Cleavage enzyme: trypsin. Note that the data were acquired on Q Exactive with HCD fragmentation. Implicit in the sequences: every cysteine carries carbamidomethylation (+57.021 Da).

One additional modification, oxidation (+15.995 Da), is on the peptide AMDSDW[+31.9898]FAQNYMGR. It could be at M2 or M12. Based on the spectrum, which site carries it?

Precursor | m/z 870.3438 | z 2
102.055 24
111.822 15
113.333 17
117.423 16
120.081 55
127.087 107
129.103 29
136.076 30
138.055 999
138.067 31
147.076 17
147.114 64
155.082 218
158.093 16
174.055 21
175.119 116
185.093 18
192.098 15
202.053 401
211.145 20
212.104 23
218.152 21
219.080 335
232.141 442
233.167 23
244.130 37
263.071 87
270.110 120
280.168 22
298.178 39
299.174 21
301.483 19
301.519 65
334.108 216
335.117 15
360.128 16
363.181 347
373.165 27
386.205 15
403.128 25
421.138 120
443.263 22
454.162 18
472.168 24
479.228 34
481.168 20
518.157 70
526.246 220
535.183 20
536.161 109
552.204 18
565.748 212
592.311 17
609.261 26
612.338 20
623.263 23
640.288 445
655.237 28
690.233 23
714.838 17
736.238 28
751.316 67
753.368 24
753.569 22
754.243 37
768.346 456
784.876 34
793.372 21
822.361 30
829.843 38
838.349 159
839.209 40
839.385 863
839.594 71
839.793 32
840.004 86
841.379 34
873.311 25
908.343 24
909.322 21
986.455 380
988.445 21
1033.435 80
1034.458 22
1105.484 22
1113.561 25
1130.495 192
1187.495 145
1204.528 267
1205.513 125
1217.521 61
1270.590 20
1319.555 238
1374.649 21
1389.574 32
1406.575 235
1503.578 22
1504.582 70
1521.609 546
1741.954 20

Placement on M2 fits y6 at 768.346, y7 at 839.385 and y12 at 1521.609; placement on M12 does not. The modification is placed on M2, which gives AM[+15.9949]DSDW[+31.9898]FAQNYMGR.

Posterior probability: 0.90
Annotation: 120.081 Imm-F, 136.076 Imm-Y, 155.082 b2-CH4SO, 158.093 y1-NH3, 175.119 y1, 219.080 b2, 232.141 y2, 263.071 internal M[+15.9949]D, 270.110 b3-CH4SO, 334.108 b3, 363.181 y3, 403.128 b4-H2O, 421.138 b4, 472.168 b5-CH4SO, 518.157 b5-H2O, 526.246 y4, 536.161 b5, 623.263 y5-NH3, 640.288 y5, 690.233 b6-CH4SO, 751.316 y6-NH3, 754.243 b6, 768.346 y6, 822.361 y7-NH3, 838.349 prec-CH4SO++, 839.385 y7, 908.343 b8-CH4SO, 986.455 y8, 1187.495 y9-NH3, 1204.528 y9, 1319.555 y10, 1406.575 y11, 1504.582 y12-NH3, 1521.609 y12